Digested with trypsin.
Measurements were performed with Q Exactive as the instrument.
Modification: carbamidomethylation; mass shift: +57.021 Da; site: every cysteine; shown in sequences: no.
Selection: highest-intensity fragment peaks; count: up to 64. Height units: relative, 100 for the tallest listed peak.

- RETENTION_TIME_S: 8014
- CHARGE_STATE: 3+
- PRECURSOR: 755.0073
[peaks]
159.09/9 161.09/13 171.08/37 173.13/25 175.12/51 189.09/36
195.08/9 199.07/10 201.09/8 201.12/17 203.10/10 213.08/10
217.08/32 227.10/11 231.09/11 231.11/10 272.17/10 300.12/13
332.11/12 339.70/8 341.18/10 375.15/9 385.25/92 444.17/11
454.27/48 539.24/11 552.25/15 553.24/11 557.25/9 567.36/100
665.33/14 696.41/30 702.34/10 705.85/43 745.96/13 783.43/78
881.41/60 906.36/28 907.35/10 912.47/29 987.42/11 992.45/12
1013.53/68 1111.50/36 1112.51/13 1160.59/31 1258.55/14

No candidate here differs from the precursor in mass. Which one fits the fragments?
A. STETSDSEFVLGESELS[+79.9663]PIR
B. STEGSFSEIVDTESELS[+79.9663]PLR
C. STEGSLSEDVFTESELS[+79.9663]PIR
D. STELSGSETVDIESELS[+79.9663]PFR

STEGSLSEDVFTESELS[+79.9663]PIR, listed as C.

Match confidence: almost certain, 99%
Fragment ions:
161.09: a2
171.08: b2-H2O
173.13: internal-SL-CO
175.12: y1
189.09: b2
199.07: internal-SE-H2O
201.12: internal-SL
203.10: internal-TE-CO
213.08: internal-TE-H2O
217.08: internal-SE
231.09: internal-TE
300.12: b3-H2O
332.11: internal-SED
375.15: b4
385.25: y3
444.17: b5-H2O
454.27: y4-H3PO4
552.25: y4
557.25: b6-H2O
567.36: y5-H3PO4
665.33: y5
696.41: y6-H3PO4
783.43: y7-H3PO4
881.41: y7
906.36: b9
912.47: y8-H3PO4
987.42: b10-H2O
992.45: y8-H2O
1013.53: y9-H3PO4
1111.50: y9
1160.59: y10-H3PO4
1258.55: y10